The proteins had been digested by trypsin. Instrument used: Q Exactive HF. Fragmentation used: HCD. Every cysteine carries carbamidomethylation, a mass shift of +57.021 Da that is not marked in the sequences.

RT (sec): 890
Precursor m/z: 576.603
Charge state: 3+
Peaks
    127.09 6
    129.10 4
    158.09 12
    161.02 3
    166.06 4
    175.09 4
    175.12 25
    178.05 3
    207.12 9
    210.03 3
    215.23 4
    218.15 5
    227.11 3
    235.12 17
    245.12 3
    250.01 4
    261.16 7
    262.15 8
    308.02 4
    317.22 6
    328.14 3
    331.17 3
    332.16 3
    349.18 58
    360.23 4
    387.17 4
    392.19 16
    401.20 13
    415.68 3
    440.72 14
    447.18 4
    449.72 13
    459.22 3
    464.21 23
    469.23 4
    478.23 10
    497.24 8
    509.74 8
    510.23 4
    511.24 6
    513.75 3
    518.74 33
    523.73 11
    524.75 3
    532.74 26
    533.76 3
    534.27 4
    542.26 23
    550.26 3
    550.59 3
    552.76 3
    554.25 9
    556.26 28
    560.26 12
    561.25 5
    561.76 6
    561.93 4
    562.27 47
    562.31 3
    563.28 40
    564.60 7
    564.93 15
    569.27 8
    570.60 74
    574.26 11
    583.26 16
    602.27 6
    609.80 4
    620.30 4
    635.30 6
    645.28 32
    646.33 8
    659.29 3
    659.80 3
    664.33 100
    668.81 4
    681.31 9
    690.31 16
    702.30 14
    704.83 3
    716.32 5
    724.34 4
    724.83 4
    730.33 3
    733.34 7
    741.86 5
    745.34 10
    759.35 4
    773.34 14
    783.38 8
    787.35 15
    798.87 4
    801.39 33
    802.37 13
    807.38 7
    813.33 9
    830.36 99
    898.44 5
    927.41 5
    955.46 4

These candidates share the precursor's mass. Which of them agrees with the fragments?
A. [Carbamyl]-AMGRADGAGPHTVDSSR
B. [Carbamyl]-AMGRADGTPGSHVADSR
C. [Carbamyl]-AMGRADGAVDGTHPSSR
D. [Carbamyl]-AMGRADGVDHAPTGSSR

Choice A, [Carbamyl]-AMGRADGAGPHTVDSSR. Series b and y, matched ions: 28 for A, 10 for B, 16 for C and 14 for D.

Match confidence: 90%
Annotated peaks: 158.09 = y1-17, 175.12 = y1, 207.12 = PH-28 internal, 235.12 = PH internal, 245.12 = y2-17, 262.15 = y2, 331.17 = y3-18, 332.16 = y3-17, 349.18 = y3, 387.17 = b8^2, 392.19 = y7-18^2, 401.20 = y7^2, 415.68 = b9^2, 440.72 = y8-18^2, 447.18 = y4-17, 449.72 = y8^2, 459.22 = b4, 464.21 = y4, 469.23 = y9-18^2, 478.23 = y9^2, 513.75 = y10^2, 523.73 = b11-18^2, 532.74 = b11^2, 542.26 = y11^2, 563.28 = y5, 570.60 = p-18^3, 574.26 = b12-18^2, 583.26 = b12^2, 635.30 = y13^2, 645.28 = b6, 664.33 = y6, 681.31 = b14-18^2, 690.31 = b14^2, 702.30 = b7, 704.83 = y14-17^2, 724.83 = b15-18^2, 733.34 = y15-17^2, 741.86 = y15^2, 745.34 = a8, 773.34 = b8, 783.38 = y7-18, 798.87 = y16-17^2, 801.39 = y7, 807.38 = y16^2, 813.33 = b9-17, 830.36 = b9, 898.44 = y8, 927.41 = b10, 955.46 = y9